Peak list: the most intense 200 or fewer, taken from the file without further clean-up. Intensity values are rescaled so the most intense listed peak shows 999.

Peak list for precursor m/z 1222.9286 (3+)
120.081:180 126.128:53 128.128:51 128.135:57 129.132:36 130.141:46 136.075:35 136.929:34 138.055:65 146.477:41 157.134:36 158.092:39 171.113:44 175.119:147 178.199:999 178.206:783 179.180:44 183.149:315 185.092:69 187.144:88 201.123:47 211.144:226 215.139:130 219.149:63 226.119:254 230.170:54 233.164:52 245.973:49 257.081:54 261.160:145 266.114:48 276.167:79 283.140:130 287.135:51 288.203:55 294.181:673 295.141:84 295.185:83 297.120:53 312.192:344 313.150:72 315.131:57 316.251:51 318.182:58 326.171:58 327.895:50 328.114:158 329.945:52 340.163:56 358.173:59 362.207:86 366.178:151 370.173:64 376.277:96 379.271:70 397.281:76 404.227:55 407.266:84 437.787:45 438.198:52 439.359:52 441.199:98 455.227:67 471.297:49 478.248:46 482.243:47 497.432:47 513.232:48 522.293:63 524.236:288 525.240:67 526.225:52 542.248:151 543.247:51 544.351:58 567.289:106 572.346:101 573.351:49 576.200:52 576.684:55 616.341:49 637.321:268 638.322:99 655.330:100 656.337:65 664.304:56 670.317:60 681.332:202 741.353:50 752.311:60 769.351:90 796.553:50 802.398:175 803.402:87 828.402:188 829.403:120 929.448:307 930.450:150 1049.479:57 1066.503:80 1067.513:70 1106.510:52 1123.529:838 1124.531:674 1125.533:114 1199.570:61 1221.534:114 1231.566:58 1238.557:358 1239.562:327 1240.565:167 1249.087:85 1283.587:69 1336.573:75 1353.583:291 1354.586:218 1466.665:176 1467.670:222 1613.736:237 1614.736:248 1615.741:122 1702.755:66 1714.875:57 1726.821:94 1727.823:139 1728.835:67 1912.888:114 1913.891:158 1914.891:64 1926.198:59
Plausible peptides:
1) DDPITLFVALSPQGTAQGELFLDDGHTFNYQTR [99%]
Mods: none | Theoretical neutral mass: 3665.7638 Da | Precursor mass error: +0.0 ppm | Share of listed intensity explained: 63% | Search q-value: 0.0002 | From protein: Neutral alpha-glucosidase AB (Ganab, Q8BHN3) | Residues: 825-857 | Species: Mus musculus | Measured neutral mass: 3665.764 Da | Order not shown by the fragments: D1-P3, V8-Q17, G18-E19
Fragment ions: 120.081 immonium F; 126.128 reporter; 128.128 reporter; 128.135 reporter; 129.132 reporter; 130.141 reporter; 136.075 immonium Y; 158.092 y1-NH3; 175.119 y1; 276.167 y2; 283.140 internal PQG; 287.135 internal QGT; 294.181 internal PIT-H2O; 295.141 internal SPQ-H2O; 295.185 internal PIT-H2O+i; 297.120 internal QGE-H2O; 312.192 internal PIT; 313.150 internal SPQ; 315.131 internal QGE; 318.182 internal FVA; 326.171 internal DPI; 328.114 b3; 358.173 internal QGTA; 362.207 internal TLF; 370.173 internal SPQG; 404.227 y3; 441.199 b4; 455.227 internal PQGTA; 524.236 b5-H2O; 525.240 b5-H2O+i; 542.248 b5; 543.247 b5+i; 567.289 y4; 572.346 internal PITLF; 573.351 internal PITLF+i; 637.321 b6-H2O; 638.322 b6-H2O+i; 655.330 b6; 656.337 b6+i; 664.304 y5-NH3; 681.332 y5; 802.398 b7; 803.402 b7+i; 828.402 y6; 829.403 y6+i; 929.448 y7; 930.450 y7+i; 1049.479 y8-NH3; 1066.503 y8; 1067.513 y8+i; 1106.510 y9-NH3; 1123.529 y9; 1124.531 y9+i; 1125.533 y9+2i; 1238.557 y10; 1239.562 y10+i; 1240.565 y10+2i; 1353.583 y11; 1354.586 y11+i; 1466.665 y12; 1467.670 y12+i; 1613.736 y13; 1614.736 y13+i; 1615.741 y13+2i; 1726.821 y14; 1727.823 y14+i; 1728.835 y14+2i; 1912.888 y16; 1913.891 y16+i; 1914.891 y16+2i

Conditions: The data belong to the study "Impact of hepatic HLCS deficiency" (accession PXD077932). This one is from Mus musculus. Recorded for this sample: run type: fraction series; material: liver; genotype: Hlcs floxed; time: 24 h fasted; tmt mix: eGFP-injected control and iCre-injected Hlcs liver knockout; fraction: 2. Digest: trypsin. Which instrument and fragmentation? Orbitrap Fusion Lumos and HCD.